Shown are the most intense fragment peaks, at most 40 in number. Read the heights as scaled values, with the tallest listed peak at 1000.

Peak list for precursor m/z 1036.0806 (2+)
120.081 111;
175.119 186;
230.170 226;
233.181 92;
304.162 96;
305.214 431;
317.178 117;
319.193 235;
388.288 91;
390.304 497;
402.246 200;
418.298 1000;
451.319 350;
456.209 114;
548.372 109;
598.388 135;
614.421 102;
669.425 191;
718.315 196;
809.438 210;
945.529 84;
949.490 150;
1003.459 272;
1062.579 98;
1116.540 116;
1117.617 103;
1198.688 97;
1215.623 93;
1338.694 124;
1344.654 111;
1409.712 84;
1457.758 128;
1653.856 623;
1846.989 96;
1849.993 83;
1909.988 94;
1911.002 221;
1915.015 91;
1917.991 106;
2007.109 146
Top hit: (tmtpro)-LPVLEVLPGGGW(diox)DNLR
Match confidence: 85%
Could also be: anything else, 15%
Chemical formula: C88[13C]7H152N22[15N]2O27 | Theoretical neutral mass: 2070.1434 Da | Precursor error: +1.6 ppm | Intensity explained: 52% | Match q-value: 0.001 | Stretches of unproven order: P2-V3, P8-D13, N14-L15
Matched peaks:
| m/z | ion |
|---|---|
| 175.12 | y1 |
| 305.21 | tag ion |
| 390.30 | a1 |
| 402.25 | y3 |
| 418.30 | b1 |
| 614.42 | b3 |
| 718.32 | y5-17 |
| 1003.46 | y9 |
| 1116.54 | y10 |
| 1215.62 | y11 |
| 1344.65 | y12 |
| 1457.76 | y13 |
| 1653.86 | y15 |

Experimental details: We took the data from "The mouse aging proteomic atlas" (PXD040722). Organism(s): Mus musculus. Sample details: strain: C57BL/6J; genotype: wild type; mixed in run: ages 6, 15, 24 and 30 months. The sample was digested using trypsin. Note that the instrument was Orbitrap Fusion Lumos.